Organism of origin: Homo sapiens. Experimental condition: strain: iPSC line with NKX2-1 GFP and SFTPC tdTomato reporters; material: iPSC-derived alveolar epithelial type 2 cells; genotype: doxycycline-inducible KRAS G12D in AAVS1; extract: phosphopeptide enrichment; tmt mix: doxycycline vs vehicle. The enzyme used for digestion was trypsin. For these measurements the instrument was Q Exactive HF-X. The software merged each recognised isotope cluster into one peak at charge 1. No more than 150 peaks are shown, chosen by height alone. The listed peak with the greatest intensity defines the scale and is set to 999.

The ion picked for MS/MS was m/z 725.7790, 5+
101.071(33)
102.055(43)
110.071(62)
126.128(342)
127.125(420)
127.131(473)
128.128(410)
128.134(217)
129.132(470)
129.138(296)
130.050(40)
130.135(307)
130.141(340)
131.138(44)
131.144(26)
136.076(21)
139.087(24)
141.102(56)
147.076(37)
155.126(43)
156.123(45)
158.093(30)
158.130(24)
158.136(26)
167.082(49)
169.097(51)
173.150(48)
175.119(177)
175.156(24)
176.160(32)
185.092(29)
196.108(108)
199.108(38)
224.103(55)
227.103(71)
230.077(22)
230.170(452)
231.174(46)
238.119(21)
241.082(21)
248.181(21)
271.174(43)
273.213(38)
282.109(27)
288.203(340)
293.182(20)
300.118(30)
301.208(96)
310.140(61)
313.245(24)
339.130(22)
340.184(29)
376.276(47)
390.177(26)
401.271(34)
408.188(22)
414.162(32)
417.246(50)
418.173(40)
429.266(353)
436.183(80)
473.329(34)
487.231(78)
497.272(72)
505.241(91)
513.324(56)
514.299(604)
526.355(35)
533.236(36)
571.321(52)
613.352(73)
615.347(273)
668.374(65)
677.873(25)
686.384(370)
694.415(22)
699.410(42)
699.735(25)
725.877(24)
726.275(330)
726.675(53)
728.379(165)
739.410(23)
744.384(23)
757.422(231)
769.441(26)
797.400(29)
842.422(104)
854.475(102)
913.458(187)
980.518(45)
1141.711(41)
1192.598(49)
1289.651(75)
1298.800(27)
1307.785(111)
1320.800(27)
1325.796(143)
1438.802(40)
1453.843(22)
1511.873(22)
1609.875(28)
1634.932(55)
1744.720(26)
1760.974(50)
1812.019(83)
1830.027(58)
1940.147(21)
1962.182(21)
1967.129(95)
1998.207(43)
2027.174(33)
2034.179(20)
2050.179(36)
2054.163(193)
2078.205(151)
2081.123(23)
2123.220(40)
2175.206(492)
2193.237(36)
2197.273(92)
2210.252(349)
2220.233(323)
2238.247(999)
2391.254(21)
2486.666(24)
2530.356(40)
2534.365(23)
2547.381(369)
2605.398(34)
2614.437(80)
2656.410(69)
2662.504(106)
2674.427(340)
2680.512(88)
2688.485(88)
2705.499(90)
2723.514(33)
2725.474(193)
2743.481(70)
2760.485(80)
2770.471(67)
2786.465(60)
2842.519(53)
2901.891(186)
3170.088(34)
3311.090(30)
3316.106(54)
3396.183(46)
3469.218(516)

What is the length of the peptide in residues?
Peptide length = 29 residues.

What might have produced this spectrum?
[TMT6plex]-AQPSDNAPAK[TMT6plex]GNK[TMT6plex]SPSPPDGS[Phospho]PAATPEIR - secure

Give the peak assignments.
m/z 175.119: y1
m/z 288.203: y2
m/z 417.246: y3
m/z 514.299: y4
m/z 615.347: y5
m/z 686.384: y6
m/z 757.422: y7
m/z 854.475: y8
m/z 301.208: b1
m/z 429.266: b2
m/z 613.352: b4
m/z 728.379: b5
m/z 842.422: b6
m/z 913.458: b7
m/z 1438.802: b10
m/z 1609.875: b12
m/z 1967.129: b13
m/z 2054.163: b14
m/z 2238.247: b16
m/z 2547.381: b19
m/z 158.093: y1-NH3
m/z 271.174: y2-NH3
m/z 497.272: y4-NH3
m/z 668.374: y6-H2O
m/z 739.410: y7-H2O
m/z 1192.598: y12-H3PO4
m/z 1289.651: y13-H3PO4
m/z 2614.437: y22-H3PO4
m/z 2220.233: b16-H2O
m/z 2530.356: b19-NH3
m/z 2770.471: b22-H3PO4
m/z 273.213: a1
m/z 401.271: a2
m/z 2210.252: a16
m/z 141.102: internal-AP-CO
m/z 167.082: internal-PS-H2O
m/z 169.097: internal-AP
m/z 185.092: internal-PS
m/z 199.108: internal-TP
m/z 227.103: internal-PE
m/z 230.077: internal-DN
m/z 282.109: internal-PSD-H2O
m/z 300.118: internal-PSD
m/z 310.140: internal-PPD
m/z 414.162: internal-PSDN
m/z 526.355: internal-PAK[TMT6plex]
m/z 101.071: imm. Q
m/z 102.055: imm. E
m/z 230.170: whole tag
m/z 126.128: reporter
m/z 127.125: reporter
m/z 127.131: reporter
m/z 128.128: reporter
m/z 128.134: reporter
m/z 129.132: reporter
m/z 129.138: reporter
m/z 130.135: reporter
m/z 130.141: reporter
m/z 131.138: reporter
m/z 131.144: reporter
m/z 231.174: whole tag M+1

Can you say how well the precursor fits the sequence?
Theoretical m/z = 725.7783, thus error = +0.9 ppm.

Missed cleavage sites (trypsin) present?
The enzyme failed to cut after K10 and K13, giving a count of 2.

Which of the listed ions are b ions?
b1, b2, b4, b5, b6, b7, b10, b12, b13, b14, b16 and b19.

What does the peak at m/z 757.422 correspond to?
m/z 757.422 is due to y7, that is, the last 7 residues (AATPEIR), charge 1+.